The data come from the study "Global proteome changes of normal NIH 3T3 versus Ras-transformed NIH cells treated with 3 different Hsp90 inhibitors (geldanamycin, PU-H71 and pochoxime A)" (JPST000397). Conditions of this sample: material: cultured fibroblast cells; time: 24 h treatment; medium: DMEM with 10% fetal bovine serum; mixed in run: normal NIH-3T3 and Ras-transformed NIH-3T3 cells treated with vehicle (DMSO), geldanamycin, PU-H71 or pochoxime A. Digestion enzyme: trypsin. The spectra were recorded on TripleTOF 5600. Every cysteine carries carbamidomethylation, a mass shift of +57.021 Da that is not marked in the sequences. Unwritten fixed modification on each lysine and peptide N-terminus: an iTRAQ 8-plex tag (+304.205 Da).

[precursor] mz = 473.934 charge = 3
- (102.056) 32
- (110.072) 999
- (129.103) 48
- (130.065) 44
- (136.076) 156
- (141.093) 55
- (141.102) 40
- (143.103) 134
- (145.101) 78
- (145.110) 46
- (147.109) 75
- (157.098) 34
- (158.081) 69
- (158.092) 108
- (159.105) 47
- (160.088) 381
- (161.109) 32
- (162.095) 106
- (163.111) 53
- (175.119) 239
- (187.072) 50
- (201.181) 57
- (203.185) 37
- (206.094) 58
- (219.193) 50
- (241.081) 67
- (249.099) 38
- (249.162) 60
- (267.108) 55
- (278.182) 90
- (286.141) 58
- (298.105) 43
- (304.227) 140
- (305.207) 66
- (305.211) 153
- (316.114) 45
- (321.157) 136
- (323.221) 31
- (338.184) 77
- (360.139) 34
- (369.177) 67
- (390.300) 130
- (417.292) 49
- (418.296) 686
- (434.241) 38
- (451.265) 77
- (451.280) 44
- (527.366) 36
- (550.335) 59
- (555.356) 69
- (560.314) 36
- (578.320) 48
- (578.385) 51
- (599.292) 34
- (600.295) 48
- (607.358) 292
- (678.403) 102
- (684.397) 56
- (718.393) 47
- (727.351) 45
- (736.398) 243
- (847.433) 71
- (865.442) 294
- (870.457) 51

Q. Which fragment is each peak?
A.
m/z 175.119: y1+ +R
m/z 338.184: y2+ +Y
m/z 451.265: y3+ +I
m/z 550.335: y4+ +V
m/z 607.358: y5+ +G
m/z 736.398: y6+ +E
m/z 865.442: y7+ +E
m/z 418.296: b1+ +L
m/z 555.356: b2+ +H
m/z 278.182: b2++
m/z 684.397: b3+ +E
m/z 870.457: b5+ +EG
m/z 158.092: y1-NH3+
m/z 321.157: y2-NH3+
m/z 434.241: y3-NH3+
m/z 718.393: y6-H2O+
m/z 847.433: y7-H2O+
m/z 390.300: a1+
m/z 527.366: a2+
m/z 129.103: int. GV-CO
m/z 157.098: int. GV
m/z 187.072: int. EG
m/z 249.099: int. HE-H2O
m/z 267.108: int. HE
m/z 286.141: int. EGV
m/z 298.105: int. EEG-H2O
m/z 316.114: int. EEG
m/z 102.056: imm(E)
m/z 110.072: imm(H)
m/z 136.076: imm(Y)
m/z 305.211: intact tag

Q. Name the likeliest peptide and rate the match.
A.
1) LHEEGVIYR, secure

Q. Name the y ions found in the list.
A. y1, y2, y3, y4, y5, y6 and y7.

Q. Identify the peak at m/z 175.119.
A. The m/z 175.119 peak is y1+, meaning the last residue (R), charge 1+.